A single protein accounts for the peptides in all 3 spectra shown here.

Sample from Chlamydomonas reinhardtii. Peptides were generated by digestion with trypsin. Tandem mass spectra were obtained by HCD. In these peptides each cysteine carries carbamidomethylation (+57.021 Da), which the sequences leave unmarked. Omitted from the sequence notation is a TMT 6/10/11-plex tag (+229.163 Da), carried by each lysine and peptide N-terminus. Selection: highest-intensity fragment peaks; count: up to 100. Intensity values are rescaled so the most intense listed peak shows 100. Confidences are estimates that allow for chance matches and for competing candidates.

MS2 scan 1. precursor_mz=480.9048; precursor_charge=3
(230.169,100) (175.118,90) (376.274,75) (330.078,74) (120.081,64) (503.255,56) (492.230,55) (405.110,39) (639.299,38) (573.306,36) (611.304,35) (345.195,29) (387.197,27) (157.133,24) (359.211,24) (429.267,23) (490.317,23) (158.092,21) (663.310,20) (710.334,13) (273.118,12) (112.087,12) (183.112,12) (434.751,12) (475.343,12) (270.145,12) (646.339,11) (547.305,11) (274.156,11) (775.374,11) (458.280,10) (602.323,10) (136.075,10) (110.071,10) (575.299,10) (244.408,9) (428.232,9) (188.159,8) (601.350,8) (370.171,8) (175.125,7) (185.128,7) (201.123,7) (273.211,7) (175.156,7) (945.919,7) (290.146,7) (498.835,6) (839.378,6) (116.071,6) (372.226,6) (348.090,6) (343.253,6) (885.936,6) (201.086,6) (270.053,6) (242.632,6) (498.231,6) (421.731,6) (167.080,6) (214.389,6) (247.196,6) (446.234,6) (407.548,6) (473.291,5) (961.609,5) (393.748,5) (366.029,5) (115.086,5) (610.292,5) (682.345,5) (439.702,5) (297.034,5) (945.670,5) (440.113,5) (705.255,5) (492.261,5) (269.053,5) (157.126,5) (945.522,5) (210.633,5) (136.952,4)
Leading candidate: DM[Oxidation]FAEVGGVDR
Confidence in the match: high, 99%
Other candidates: n/a
Peak annotations: 230.169 [intact tag], 175.118 [y1], 120.081 [Imm-F], 503.255 [y5], 492.230 [b2], 639.299 [b3], 611.304 [a3], 345.195 [b1], 158.092 [y1-NH3], 710.334 [b4], 273.118 [y2-NH3], 112.087 [Imm-R-NH3], 646.339 [b4-CH4SO], 775.374 [b5-CH4SO], 602.323 [y6], 575.299 [b3-CH4SO], 428.232 [b2-CH4SO], 290.146 [y2], 839.378 [b5], 446.234 [y4], 682.345 [a4]

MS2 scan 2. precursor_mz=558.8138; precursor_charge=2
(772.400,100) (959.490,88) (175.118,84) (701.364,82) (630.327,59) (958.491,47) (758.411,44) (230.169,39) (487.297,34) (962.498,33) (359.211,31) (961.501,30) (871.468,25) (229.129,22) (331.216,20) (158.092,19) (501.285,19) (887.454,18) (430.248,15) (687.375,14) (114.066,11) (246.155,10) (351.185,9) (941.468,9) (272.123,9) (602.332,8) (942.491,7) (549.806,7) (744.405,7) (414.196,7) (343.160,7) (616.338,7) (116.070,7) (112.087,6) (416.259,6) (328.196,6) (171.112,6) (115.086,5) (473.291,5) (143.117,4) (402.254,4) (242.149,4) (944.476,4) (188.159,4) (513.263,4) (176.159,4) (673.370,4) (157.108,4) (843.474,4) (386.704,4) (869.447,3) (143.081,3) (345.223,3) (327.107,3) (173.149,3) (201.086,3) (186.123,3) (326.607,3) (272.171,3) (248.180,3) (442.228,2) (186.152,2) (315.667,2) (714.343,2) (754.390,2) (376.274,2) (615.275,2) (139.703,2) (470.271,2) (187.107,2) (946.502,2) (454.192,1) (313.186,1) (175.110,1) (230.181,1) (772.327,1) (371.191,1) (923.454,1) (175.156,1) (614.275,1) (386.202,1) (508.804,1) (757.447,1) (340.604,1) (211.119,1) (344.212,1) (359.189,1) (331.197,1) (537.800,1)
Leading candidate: EAAEAAVAR
Confidence in the match: high, 99%
Other candidates: n/a
Peak annotations: 772.400 [b6], 175.118 [y1], 701.364 [b5], 630.327 [b4], 758.411 [y8], 230.169 [intact tag], 487.297 [y5], 359.211 [b1], 871.468 [b7], 229.129 [y2-NH3], 331.216 [a1], 158.092 [y1-NH3], 501.285 [b3], 430.248 [b2], 687.375 [y7], 246.155 [y2], 272.123 [int(AAE)], 602.332 [a4], 549.806 [precursor-H2O(2+)], 744.405 [a6], 343.160 [int(AAEA)], 616.338 [y6], 112.087 [Imm-R-NH3], 416.259 [y4], 328.196 [y3-NH3], 171.112 [int(AV)], 115.086 [int(AA-CO)], 473.291 [a3], 143.117 [int(AV-CO)], 402.254 [a2], 242.149 [int(AAV)], 673.370 [a5], 157.108 [y1-H2O], 843.474 [a7], 143.081 [int(AA)], 345.223 [y3], 201.086 [int(AE)], 754.390 [b6-H2O], 470.271 [y5-NH3], 313.186 [int(AAVA)], 371.191 [int(EAAV)]

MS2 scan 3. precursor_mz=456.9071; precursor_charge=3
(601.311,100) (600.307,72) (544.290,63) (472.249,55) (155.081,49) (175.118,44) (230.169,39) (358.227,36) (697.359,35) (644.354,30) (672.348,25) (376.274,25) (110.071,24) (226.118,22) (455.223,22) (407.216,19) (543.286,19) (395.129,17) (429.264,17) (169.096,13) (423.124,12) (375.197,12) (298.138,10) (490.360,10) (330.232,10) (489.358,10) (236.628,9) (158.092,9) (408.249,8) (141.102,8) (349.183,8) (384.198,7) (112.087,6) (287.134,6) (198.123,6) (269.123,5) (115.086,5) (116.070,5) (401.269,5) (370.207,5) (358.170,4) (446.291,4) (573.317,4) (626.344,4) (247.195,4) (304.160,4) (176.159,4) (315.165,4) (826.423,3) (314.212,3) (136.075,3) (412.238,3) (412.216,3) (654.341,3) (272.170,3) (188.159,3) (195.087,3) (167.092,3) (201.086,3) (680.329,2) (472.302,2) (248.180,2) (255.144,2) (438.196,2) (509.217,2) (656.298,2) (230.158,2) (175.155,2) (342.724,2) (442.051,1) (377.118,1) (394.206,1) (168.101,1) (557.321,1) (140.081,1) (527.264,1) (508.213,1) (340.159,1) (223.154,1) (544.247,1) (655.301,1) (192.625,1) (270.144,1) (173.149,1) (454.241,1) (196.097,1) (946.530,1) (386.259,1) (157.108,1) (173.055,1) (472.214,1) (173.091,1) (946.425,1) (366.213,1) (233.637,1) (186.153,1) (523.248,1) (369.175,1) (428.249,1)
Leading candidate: QADGAPGAPAER
Confidence in the match: high, 99%
Other candidates: n/a
Peak annotations: 601.311 [b4], 600.307 [y6], 544.290 [b3], 472.249 [y4], 155.081 [int(PG)], 175.118 [y1], 230.169 [intact tag], 358.227 [b1], 697.359 [y7], 644.354 [a5], 672.348 [b5], 226.118 [int(GAP)], 455.223 [y4-NH3], 543.286 [y5], 429.264 [b2], 169.096 [int(AP)], 375.197 [y3], 298.138 [int(PAE)], 330.232 [a1], 236.628 [y4(2+)], 158.092 [y1-NH3], 141.102 [int(AP-CO)], 349.183 [y7(2+)], 112.087 [Imm-R-NH3], 287.134 [y2-NH3], 401.269 [a2], 358.170 [y3-NH3], 573.317 [a4], 304.160 [y2], 826.423 [b7], 412.238 [b2-NH3], 654.341 [b5-H2O], 201.086 [int(AE)], 680.329 [y7-NH3], 394.206 [int(PGAPA)], 527.264 [b3-NH3], 454.241 [y4-H2O], 157.108 [y1-H2O], 173.055 [int(DG)], 173.091 [int(AE-CO)], 523.248 [int(PGAPAE)], 369.175 [int(APAE)]

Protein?
Gbp1p (GBP1, Q39568).

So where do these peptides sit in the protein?
QADGAPGAPAER (94-105), DMFAEVGGVDR (161-171), EAAEAAVAR (194-202).

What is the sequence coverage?
32 of 221 amino acid residues (14%).